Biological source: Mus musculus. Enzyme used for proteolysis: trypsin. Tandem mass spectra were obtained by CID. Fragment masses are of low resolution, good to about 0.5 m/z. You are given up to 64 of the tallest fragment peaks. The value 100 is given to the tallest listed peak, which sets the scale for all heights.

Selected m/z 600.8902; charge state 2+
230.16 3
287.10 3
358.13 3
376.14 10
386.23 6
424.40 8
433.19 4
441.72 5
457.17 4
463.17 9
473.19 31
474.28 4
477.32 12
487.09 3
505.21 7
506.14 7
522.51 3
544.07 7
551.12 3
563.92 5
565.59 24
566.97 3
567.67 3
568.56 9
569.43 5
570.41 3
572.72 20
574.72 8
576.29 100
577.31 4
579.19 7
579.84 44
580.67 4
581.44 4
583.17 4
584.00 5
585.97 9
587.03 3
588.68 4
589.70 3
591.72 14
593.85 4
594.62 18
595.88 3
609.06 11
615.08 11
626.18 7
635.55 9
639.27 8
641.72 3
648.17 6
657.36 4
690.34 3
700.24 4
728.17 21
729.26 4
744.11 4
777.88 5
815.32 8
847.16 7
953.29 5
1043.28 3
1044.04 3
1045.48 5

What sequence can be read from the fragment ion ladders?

At charge 2+, a precursor m/z of 600.8902 gives a neutral mass of 1199.766 Da.

y ions, from the C-terminus, starting at water plus a proton (19.018):
y1 376.14: +357.12 = K(+229.16)
y2 473.19: +97.05 = P
y3 585.97: +112.78 = L/I
y4 657.36: +71.39 = A
y5 744.11: +86.75 = S
y6 815.32: +71.21 = A
The whole peptide (MH+) lies 385.45 above the last y ion, matching possibly R, or G + V, after taking off the terminal +229.16

b-ion series, N-terminus onward, starting at 1.007 (a proton):
b1 287.10: +286.09 = G with the terminal +229.16
b3 457.17: +170.07 = possibly A + V, or G + L/I
b4 544.07: +86.90 = S
b5 615.08: +71.01 = A
b6 728.17: +113.09 = L/I
Delta mass, final b ion to full peptide (MH+ minus water): 454.59 = possibly K(+229.16) + P

From b 287.10, y 815.32 and the neutral mass: 99.36 = V

The peptide comes out as [TMT6plex]-GVASAIPK[TMT6plex], calculated mass 1199.764 Da. Note that the steps do not separate L from I.

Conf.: secure, 99%
Ion assignments: 376.14 -> y1 +K[TMT6plex], 473.19 -> y2 +P, 585.97 -> y3 +I, 657.36 -> y4 +A, 744.11 -> y5 +S, 815.32 -> y6 +A, 287.10 -> b1 +[TMT6plex]-G, 457.17 -> b3 +VA, 544.07 -> b4 +S, 615.08 -> b5 +A, 728.17 -> b6 +I, 700.24 -> a6, 591.72 -> p-H2O++, 474.28 -> y2 iso1, 587.03 -> y3 iso1, 729.26 -> b6 iso1